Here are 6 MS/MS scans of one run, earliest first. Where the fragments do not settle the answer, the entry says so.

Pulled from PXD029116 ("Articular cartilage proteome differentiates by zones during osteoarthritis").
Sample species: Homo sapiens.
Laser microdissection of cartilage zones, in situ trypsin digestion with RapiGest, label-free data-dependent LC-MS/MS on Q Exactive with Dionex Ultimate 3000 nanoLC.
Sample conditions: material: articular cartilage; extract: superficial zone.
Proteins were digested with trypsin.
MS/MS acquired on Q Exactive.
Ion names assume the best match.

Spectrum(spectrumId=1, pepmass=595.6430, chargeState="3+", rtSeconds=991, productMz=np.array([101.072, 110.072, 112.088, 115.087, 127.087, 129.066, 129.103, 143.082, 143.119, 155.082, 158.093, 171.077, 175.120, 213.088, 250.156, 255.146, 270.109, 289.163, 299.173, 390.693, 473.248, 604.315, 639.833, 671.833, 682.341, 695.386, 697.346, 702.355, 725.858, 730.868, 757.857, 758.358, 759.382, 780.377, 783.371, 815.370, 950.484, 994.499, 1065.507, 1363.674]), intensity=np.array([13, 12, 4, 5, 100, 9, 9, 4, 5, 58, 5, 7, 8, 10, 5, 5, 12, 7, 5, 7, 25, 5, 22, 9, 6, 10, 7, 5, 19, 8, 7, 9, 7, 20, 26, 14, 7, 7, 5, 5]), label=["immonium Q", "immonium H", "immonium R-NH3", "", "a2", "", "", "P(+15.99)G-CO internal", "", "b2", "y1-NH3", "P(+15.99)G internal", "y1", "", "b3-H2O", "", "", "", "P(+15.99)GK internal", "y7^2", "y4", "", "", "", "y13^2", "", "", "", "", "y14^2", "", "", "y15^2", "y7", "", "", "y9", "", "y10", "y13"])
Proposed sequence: GPLGPP(+15.99)GKDGLP(+15.99)GHP(+15.99)GQR
How sure: 70%
Other possibilities: none
Precursor neutral mass: 1783.907 Da

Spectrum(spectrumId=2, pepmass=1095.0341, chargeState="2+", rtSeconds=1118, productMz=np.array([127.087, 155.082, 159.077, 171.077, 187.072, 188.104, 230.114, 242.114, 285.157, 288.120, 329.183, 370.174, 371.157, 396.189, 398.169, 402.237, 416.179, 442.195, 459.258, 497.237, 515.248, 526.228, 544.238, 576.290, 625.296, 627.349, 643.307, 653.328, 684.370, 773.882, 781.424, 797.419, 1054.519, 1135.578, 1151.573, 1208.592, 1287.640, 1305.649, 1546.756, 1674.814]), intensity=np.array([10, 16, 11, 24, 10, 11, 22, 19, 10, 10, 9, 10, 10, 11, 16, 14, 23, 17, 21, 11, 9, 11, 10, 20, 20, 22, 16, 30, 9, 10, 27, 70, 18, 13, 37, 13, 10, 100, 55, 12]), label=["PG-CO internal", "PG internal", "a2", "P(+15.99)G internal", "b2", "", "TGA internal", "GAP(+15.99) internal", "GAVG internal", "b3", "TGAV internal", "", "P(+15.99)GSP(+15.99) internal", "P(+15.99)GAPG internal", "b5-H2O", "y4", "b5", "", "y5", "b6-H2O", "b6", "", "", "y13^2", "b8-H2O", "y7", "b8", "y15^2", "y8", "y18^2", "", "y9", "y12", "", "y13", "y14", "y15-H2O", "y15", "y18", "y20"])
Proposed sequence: GETGAVGAP(+15.99)GAPGPP(+15.99)GSP(+15.99)GPAGPTGK
How sure: 70%
Other possibilities: none
Precursor neutral mass: 2188.054 Da

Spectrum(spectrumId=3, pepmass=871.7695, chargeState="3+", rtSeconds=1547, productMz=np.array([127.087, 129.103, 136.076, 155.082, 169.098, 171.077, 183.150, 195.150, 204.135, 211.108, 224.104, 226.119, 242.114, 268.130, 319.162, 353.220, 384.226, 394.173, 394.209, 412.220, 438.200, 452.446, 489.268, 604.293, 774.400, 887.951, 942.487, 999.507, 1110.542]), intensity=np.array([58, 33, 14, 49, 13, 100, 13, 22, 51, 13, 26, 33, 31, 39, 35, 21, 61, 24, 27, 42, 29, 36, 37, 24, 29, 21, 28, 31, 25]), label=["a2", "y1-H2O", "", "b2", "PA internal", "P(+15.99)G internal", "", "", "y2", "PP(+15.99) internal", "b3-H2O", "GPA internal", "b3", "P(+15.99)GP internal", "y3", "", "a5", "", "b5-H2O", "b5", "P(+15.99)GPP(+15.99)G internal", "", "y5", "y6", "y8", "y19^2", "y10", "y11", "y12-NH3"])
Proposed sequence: GPSGLP(+15.99)GSP(+15.99)GPP(+15.99)GPP(+15.99)GIQGPAGLDGLDGK
How sure: 30%
Other possibilities: none
Precursor neutral mass: 2612.287 Da

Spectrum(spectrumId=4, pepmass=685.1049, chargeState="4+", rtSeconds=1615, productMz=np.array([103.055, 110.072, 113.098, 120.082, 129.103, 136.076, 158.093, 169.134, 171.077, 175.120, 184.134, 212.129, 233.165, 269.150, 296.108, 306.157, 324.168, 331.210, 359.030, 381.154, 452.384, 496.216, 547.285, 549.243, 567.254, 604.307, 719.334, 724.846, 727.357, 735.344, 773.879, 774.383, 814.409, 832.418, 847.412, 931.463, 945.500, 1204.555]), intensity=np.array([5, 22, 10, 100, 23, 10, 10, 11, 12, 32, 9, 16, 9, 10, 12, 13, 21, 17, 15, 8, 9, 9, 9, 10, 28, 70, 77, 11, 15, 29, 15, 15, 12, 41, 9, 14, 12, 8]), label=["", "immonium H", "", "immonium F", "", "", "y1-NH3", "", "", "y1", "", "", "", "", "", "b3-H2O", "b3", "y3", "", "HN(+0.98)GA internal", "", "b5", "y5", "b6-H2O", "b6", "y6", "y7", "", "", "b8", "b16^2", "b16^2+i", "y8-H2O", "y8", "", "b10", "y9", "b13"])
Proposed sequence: SVHN(+0.98)GAPAPVSGEKDVVFLLDGSEGVR
How sure: 95%
Other possibilities: none
Elemental formula: C119H189N33O41 | Error: +6.8 ppm | Precursor neutral mass: 2736.390 Da | Order taken from the database: S1-H3, N4-G5, P7-A8, P9-V10, S11-E13, K14-V16, V17-F18, S23-E24, G25-V26

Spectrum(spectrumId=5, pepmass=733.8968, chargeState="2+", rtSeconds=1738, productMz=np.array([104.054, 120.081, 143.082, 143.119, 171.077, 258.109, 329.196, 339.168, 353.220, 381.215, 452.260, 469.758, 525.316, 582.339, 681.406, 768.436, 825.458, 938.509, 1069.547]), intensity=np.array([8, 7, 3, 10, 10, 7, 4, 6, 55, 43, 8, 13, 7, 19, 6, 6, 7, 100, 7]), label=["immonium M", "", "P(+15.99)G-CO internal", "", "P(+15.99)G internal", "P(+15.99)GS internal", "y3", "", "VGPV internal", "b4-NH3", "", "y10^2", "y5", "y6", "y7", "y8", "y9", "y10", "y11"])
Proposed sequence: QVGLMP(+15.99)GSVGPVGPR
How sure: 99%
Other possibilities: none
Elemental formula: C63H107N19O19S | Error: +5.4 ppm | Precursor neutral mass: 1465.779 Da | Peptide ends: one end was not made by the enzyme | Order taken from the database: Q1-L4, P11-V12, G13-R15

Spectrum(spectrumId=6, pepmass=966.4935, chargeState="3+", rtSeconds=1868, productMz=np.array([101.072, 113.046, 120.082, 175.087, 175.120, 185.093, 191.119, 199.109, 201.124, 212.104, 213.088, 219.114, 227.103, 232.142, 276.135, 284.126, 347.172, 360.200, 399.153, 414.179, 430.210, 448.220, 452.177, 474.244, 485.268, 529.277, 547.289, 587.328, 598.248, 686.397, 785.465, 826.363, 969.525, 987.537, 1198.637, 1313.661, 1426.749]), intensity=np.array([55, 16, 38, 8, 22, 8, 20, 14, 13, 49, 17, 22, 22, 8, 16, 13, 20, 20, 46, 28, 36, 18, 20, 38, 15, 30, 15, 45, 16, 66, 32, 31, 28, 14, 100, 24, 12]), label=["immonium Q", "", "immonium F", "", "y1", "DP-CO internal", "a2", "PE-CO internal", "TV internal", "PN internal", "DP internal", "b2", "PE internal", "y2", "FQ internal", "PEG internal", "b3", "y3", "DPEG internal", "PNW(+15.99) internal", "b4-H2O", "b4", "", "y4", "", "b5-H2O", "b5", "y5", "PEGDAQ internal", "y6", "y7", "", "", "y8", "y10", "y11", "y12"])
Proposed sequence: AFQTVVLDPEGDAQIDPNW(+15.99)VVLNQGR
How sure: 70%
Other possibilities: AFQTVVLDPEGDAQIDP(+15.99)NWVVLNQGR (5%)
Positional isomers that this scan does not fully resolve.
Precursor neutral mass: 2896.459 Da